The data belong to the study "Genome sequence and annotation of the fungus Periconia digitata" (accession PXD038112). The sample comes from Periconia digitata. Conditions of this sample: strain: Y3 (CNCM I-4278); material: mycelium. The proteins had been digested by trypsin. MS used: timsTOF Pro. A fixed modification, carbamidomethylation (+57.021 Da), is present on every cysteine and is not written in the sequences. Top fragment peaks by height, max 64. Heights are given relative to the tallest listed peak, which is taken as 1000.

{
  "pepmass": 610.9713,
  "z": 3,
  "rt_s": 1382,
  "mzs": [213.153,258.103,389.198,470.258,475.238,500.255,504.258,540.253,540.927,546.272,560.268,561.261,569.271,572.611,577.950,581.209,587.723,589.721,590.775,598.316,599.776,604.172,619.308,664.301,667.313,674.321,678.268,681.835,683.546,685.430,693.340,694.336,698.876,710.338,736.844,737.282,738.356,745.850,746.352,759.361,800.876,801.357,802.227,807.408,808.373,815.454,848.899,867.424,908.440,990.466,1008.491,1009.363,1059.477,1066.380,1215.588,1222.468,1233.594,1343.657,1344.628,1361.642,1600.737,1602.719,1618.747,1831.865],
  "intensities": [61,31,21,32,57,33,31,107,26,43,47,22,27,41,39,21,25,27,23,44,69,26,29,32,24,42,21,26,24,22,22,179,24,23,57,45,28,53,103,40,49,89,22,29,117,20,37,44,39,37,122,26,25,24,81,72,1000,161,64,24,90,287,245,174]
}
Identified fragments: 475.238 y3; 546.272 y4; 693.340 y5; 808.373 y6; 1008.491 y8; 1233.594 y10; 1361.642 y11; 745.850 y12++; 1618.747 y13; 540.253 y13+++; 577.950 y14+++; 470.258 b4; 598.316 b5; 990.466 y8-H2O; 560.268 y9-NH3++; 1215.588 y10-H2O; 1343.657 y11-H2O; 1344.628 y11-NH3; 736.844 y12-H2O++; 1600.737 y13-H2O; 800.876 y13-H2O++; 801.357 y13-NH3++; 738.356 b13-H2O++
Peptide candidates:
* VLQEQPQTVDFAHYR [0.99]
PTMs: none
Elemental formula: C82H123N23O25
Calculated mass: 1829.9060 Da
Error: -7.6 ppm
Share of listed intensity explained: 58%
Cleavages seen: 10 of 14
Source protein: ATP synthase subunit d, mitochondrial (PDIGIT_LOCUS1398, A0A9W4XE41)
Residues: 46-60
Observed mass: 1829.892 Da
Residues whose order the peaks leave open: P6-Q7, T8-V9, H13-R15